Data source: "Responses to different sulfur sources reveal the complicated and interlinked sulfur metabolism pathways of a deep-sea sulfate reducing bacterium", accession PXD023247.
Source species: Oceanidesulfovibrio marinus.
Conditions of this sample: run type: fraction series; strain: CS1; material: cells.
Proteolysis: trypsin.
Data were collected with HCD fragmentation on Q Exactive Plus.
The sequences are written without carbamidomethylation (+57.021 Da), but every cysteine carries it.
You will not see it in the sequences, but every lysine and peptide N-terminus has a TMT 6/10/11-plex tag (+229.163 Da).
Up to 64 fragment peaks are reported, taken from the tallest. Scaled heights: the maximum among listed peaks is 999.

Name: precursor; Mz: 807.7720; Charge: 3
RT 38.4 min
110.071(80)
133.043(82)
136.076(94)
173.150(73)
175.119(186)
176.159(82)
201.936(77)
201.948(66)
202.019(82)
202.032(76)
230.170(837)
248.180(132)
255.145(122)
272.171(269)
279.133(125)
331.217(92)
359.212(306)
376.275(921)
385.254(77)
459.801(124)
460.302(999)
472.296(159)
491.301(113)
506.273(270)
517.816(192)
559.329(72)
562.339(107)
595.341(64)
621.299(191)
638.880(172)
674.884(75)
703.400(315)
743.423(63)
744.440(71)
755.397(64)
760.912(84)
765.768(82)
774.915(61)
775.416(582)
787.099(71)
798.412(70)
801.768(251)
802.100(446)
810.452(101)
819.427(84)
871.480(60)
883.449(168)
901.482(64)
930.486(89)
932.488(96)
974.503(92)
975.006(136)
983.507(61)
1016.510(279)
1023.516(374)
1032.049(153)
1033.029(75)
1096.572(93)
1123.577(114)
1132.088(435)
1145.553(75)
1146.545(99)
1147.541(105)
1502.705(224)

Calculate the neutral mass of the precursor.
Mass (neutral) 2420.294 Da, computed as (m/z − 1.00728) × 3.

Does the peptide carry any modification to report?
No, none.

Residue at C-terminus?
That is lysine (K).

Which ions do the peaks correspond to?
376.275 y1 | 491.301 y2 | 562.339 y3 | 460.302 y4(2+) | 517.816 y5(2+) | 638.880 y7(2+) | 703.400 y8(2+) | 760.912 y9(2+) | 810.452 y10(2+) | 1032.049 y14(2+) | 359.212 b1 | 472.296 b2 | 559.329 b3 | 901.482 b6 | 1016.510 b7 | 1145.553 b8 | 1502.705 b11 | 930.486 b12(2+) | 1023.516 b14(2+) | 331.217 a1 | 801.768 precursor-18(3+) | 802.100 precursor-17(3+) | 230.170 cleaved tag

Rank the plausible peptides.
ELSNEVDELEDKADK (confidence 0.99)

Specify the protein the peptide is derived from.
DUF47 family protein (DQK91_16095, A0A6P1ZH52), residues 53 to 67.